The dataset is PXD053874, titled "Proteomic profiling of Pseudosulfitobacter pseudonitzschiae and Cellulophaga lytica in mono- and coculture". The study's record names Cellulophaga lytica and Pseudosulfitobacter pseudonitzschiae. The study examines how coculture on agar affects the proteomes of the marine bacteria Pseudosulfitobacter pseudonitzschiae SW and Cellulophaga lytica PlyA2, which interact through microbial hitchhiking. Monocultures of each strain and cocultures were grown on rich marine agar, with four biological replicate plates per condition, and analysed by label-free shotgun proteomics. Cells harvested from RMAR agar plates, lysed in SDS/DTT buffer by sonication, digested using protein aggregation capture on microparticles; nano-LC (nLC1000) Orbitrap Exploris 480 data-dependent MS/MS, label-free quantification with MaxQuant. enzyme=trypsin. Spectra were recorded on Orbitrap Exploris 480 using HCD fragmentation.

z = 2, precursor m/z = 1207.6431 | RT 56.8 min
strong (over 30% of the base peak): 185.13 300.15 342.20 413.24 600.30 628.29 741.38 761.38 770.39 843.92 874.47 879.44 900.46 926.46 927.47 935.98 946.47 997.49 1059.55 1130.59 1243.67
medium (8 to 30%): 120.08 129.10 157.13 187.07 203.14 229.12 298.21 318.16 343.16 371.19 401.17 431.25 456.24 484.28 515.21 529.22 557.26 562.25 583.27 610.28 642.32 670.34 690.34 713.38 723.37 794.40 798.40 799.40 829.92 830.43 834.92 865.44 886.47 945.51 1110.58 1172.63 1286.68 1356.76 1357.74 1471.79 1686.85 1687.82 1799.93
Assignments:
  203.14 y2 +AI
  318.16 y3 +D
  431.25 y4 +I
  187.07 b2 +AD
  401.17 b4 +VD
  515.21 b6 +GG
  628.29 b7 +L
  741.38 b8 +I
  798.40 b9 +G
  926.46 b11 +GA
  997.49 b12 +A
  1110.58 b13 +L
  770.39 b17^2
  1686.85 b18 +F
  843.92 b18^2
  1799.93 b19 +I
  900.46 b19^2
  935.98 b20^2 +A
  185.13 y2-18
  300.15 y3-18
  413.24 y4-18
  1471.79 y14-17
  610.28 b7-18
  723.37 b8-18
  761.38 b17-18^2
  834.92 b18-18^2
  927.47 b20-17^2
  600.30 a7
  713.38 a8
  229.12 ID internal
  298.21 IAI internal
  342.20 IID internal
  343.16 DGGL internal
  120.08 F immonium
ID: ADVDGGLIGGAALKADDFIAIIDAI
Confidence in the match: almost certain, 99%
PTMs: none
Matched intensity: 59%
Protein match: Triosephosphate isomerase (tpiA, F0RGF4)
Residues: 225-249
Neutral mass: 2413.272 Da
Order not fixed by the main ion series: A1-D2, V3-D4, G10-A11, K14-D17, A24-I25